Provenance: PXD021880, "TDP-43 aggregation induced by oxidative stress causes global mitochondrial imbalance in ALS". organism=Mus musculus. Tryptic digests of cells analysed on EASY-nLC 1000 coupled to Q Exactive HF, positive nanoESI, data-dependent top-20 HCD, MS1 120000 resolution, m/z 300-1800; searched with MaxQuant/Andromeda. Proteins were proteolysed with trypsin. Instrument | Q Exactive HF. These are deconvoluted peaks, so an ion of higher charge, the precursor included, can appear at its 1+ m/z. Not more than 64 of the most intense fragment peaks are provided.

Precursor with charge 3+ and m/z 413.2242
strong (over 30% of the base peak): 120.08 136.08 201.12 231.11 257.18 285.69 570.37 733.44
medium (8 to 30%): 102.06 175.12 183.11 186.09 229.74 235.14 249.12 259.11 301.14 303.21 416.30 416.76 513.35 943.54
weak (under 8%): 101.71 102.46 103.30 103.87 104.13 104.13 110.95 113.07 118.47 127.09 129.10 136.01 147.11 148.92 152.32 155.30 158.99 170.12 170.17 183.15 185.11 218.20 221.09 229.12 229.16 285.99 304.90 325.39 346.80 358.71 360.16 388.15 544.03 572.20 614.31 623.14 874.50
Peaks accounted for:
175.12 y1 +R
303.21 y2 +K
416.30 y3 +I
513.35 y4 +P
257.18 y4^2
570.37 y5 +G
285.69 y5^2
733.44 y6 +Y
416.76 y7^2 +V
358.71 y6-NH3^2
943.54 y8-H2O
259.11 b2-H2O
388.15 b3-H2O
102.06 a1
249.12 a2
201.12 int(EV-CO)
221.09 int(YG)
229.12 int(EV)
120.08 imm. F
136.08 imm. Y
Leading candidate: EFEVYGPIKR
Probability correct: 0.99
Theoretical neutral mass: 1236.6503 Da
Precursor mass error: +0.4 ppm
Explained intensity: 69%
Bond coverage: 7 of 9
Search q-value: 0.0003
Protein: U1 small nuclear ribonucleoprotein 70 kDa (Snrnp70, Q62376)
Residues: 122-131